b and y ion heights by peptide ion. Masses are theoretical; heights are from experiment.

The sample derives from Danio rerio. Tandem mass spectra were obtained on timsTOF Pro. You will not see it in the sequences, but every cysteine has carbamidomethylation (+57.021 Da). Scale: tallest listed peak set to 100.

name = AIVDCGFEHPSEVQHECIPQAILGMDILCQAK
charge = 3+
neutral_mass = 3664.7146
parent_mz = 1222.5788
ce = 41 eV
ProductMz | rel. int. | assignment
218.15 | 30 | y2
399.22 | 61 | b4
506.24 | 43 | y4
619.32 | 18 | y5
763.34 | 59 | b7
779.41 | 62 | y14++
853.88 | 100 | b15++
918.40 | 80 | b16++
1035.50 | 16 | y9
1054.96 | 84 | b18++
1319.15 | 41 | y23++

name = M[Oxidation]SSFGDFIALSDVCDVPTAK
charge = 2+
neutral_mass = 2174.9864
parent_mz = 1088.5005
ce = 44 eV
ProductMz | rel. int. | assignment
416.25 | 16 | y4
469.18 | 36 | b4
515.32 | 18 | y5
788.29 | 15 | b7
790.38 | 44 | y7
901.38 | 18 | b8
972.41 | 100 | b9
1004.47 | 56 | y9
1091.50 | 15 | y10
1204.59 | 74 | y11

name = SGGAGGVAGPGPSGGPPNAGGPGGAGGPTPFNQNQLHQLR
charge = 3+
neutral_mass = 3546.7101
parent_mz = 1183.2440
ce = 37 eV
ProductMz | rel. int. | assignment
330.14 | 62 | b5
387.16 | 26 | b6
486.23 | 51 | b7
553.32 | 15 | y4
557.27 | 67 | b8
614.29 | 43 | b9
666.40 | 40 | y5
697.87 | 100 | y11++
768.36 | 23 | b11
796.92 | 68 | y13++
825.43 | 50 | y14++
995.01 | 30 | y19++
1023.52 | 66 | y20++
1241.62 | 71 | y25++
1270.13 | 22 | y26++
1496.23 | 13 | y32++
1531.75 | 28 | y33++

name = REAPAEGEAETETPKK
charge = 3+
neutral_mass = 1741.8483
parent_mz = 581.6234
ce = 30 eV
ProductMz | rel. int. | assignment
227.62 | 45 | b4++
275.21 | 27 | y2
286.15 | 18 | b2
301.68 | 42 | y5++
327.66 | 75 | b6++
352.20 | 32 | y6++
356.17 | 38 | b7++
357.19 | 77 | b3
372.26 | 22 | y3
416.72 | 42 | y7++
420.70 | 33 | b8++
452.24 | 42 | y8++
454.24 | 8 | b4
456.21 | 18 | b9++
473.31 | 36 | y4
516.76 | 33 | y9++
520.74 | 21 | b10++
525.28 | 100 | b5
571.26 | 40 | b11++
602.35 | 9 | y5
654.32 | 48 | b6
703.40 | 54 | y6
711.34 | 83 | b7
832.44 | 15 | y7
840.38 | 45 | b8
903.48 | 52 | y8
911.42 | 15 | b9
1040.46 | 29 | b10
1089.54 | 18 | y10
1141.51 | 24 | b11

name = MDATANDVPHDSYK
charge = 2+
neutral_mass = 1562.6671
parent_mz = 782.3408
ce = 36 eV
ProductMz | rel. int. | assignment
247.07 | 15 | b2
310.18 | 10 | y2
318.11 | 10 | b3
397.21 | 30 | y3
419.16 | 21 | b4
490.20 | 9 | b5
512.24 | 28 | y4
604.24 | 8 | b6
649.29 | 8 | y5
719.27 | 14 | b7
746.35 | 100 | y6
818.33 | 10 | b8
845.42 | 16 | y7
915.39 | 4 | b9
960.44 | 10 | y8
1052.45 | 4 | b10
1074.49 | 8 | y9
1145.52 | 9 | y10
1167.47 | 1 | b11
1246.57 | 8 | y11
1254.51 | 4 | b12
1317.61 | 2 | y12
1432.63 | 1 | y13

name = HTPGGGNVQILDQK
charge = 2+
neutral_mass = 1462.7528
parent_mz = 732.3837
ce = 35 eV
ProductMz | rel. int. | assignment
239.11 | 100 | b2
275.17 | 30 | y2
390.20 | 49 | y3
450.21 | 32 | b5
503.28 | 41 | y4
720.34 | 51 | b8
744.43 | 11 | y6
843.49 | 26 | y7
848.40 | 12 | b9
957.54 | 15 | y8
961.48 | 31 | b10
1225.65 | 35 | y12

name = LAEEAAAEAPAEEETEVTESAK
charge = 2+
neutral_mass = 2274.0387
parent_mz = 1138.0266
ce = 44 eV
ProductMz | rel. int. | assignment
305.18 | 83 | y3
443.21 | 92 | b4
514.25 | 42 | b5
535.27 | 19 | y5
585.29 | 50 | b6
634.34 | 21 | y6
656.33 | 71 | b7
763.38 | 23 | y7
785.37 | 88 | b8
856.40 | 42 | b9
864.43 | 100 | y8
993.47 | 19 | y9
1419.65 | 46 | y13

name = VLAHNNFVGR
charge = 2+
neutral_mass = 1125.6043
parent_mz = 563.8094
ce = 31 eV
ProductMz | rel. int. | assignment
213.16 | 17 | b2
232.14 | 24 | y2
284.20 | 22 | b3
331.21 | 22 | y3
421.26 | 30 | b4
478.28 | 53 | y4
535.30 | 4 | b5
592.32 | 90 | y5
649.34 | 25 | b6
706.36 | 100 | y6
796.41 | 22 | b7
843.42 | 51 | y7
895.48 | 14 | b8
914.46 | 39 | y8
952.50 | 5 | b9
1027.54 | 8 | y9